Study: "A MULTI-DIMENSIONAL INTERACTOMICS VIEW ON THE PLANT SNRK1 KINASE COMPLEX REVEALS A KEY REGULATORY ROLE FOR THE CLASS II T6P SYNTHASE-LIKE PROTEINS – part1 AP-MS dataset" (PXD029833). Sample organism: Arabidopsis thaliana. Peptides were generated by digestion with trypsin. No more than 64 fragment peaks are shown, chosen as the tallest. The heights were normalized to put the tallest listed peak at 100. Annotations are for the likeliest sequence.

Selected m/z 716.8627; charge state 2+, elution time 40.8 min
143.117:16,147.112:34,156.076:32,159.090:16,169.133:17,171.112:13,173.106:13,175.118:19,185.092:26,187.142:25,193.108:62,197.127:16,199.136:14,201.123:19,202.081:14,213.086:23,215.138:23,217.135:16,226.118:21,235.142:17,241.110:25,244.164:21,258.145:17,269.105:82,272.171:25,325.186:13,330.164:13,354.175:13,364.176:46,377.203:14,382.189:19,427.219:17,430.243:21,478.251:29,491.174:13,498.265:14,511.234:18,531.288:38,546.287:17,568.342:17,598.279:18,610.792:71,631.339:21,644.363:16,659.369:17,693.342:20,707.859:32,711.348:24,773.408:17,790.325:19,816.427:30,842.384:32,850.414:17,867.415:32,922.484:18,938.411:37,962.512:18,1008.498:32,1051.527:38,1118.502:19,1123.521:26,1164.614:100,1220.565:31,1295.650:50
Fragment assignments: 147.112 (y1 +K), 377.203 (y3 +TE), 478.251 (y4 +T), 922.484 (y8), 1051.527 (y9 +E), 1164.614 (y10 +I), 1295.650 (y11 +M), 269.105 (b2 +HM), 382.189 (b3 +I), 511.234 (b4 +E), 711.348 (b6 +SI), 842.384 (b7 +M), 258.145 (y2-H2O), 364.176 (b3-H2O), 241.110 (a2), 707.859 (p-H2O^2), 330.164 (int. IES)
Best hit: HMIESIMLTTEK
Confidence: secure
PTMs: none
Molecular formula: C61H105N15O20S2
Calculated mass: 1431.7102 Da
Mass error: +0.5 ppm
Matched intensity: 36%
Cleavages seen: 9 of 11
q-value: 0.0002
Order not fixed by the main ion series: S5-I6, T10-E11
Likely also present: LTPDYDALDVANK, charge 2, m/z 717.86; its peaks: 215.138 (b2), 427.219 (b4), 546.287 (y5), 659.369 (y6), 1008.498 (y9), 1123.521 (y10), 1220.565 (y11)